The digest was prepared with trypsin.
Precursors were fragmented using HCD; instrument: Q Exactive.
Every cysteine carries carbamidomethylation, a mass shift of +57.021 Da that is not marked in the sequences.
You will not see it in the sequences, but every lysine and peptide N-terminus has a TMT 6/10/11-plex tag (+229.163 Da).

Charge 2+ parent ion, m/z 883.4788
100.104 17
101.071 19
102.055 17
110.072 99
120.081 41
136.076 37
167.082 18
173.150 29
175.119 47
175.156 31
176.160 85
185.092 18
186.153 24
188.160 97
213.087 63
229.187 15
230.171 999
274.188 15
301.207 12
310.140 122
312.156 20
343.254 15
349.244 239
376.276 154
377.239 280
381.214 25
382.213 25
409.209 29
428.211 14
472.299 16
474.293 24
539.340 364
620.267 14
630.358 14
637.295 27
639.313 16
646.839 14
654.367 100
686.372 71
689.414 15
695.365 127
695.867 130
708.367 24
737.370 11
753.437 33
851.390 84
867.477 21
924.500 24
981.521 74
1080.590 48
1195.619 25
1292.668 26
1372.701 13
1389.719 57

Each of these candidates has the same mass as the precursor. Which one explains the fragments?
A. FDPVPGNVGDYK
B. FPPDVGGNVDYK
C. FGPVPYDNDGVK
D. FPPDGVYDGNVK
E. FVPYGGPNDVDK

Choice B (FPPDVGGNVDYK).

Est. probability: 99%
Identified fragments:
whole tag: 230.17
y2: 539.34
b1: 377.24
a1: 349.24
y1: 376.28
y11^2+ iso1: 695.87
y11^2+: 695.37
internal PPD: 310.14
y3: 654.37
y7: 981.52
b4: 686.37
internal PD: 213.09
y11: 1389.72
y8: 1080.59
F immonium: 120.08
Y immonium: 136.08
y4: 753.44
internal PPDV: 409.21
y10: 1292.67
y9: 1195.62
b2: 474.29
y6: 924.50
y5: 867.48
internal PDV: 312.16
internal PD-CO: 185.09
y10^2+: 646.84
y11-NH3: 1372.70